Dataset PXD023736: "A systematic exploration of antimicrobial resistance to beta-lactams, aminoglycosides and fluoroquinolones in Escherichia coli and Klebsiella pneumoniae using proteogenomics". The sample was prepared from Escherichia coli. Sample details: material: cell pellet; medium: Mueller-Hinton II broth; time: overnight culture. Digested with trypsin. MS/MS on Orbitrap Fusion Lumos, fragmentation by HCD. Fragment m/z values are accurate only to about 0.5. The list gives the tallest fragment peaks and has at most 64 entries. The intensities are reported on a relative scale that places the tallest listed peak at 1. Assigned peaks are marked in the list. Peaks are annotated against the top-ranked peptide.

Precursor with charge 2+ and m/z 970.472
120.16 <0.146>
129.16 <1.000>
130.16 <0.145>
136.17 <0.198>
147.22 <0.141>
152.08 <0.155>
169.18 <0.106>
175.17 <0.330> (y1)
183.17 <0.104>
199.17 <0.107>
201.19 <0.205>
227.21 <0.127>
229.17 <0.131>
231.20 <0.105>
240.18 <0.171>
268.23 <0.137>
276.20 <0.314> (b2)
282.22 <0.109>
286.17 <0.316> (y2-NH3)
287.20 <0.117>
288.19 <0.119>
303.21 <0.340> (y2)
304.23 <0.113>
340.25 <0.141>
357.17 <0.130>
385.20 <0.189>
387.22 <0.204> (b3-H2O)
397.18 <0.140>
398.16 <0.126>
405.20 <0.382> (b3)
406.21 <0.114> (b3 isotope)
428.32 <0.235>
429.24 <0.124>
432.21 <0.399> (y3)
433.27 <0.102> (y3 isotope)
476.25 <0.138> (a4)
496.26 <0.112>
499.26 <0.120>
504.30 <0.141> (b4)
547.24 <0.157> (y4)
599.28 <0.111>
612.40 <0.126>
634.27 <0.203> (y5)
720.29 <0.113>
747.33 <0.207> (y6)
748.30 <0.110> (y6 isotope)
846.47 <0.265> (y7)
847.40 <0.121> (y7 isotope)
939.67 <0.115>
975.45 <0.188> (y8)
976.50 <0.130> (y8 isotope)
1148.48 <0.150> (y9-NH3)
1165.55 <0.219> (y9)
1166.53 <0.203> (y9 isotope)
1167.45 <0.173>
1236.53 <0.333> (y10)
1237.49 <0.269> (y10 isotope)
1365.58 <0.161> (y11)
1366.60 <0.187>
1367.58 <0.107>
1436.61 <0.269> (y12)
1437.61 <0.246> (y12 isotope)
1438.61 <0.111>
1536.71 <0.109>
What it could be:
1) FKEVAEAW[+3.9949]EVLSDEQR, very likely
Formula: C85H130N22O30
Calculated mass: 1938.9323 Da
Share of listed intensity explained: 50%
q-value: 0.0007
Observed mass: 1938.929 Da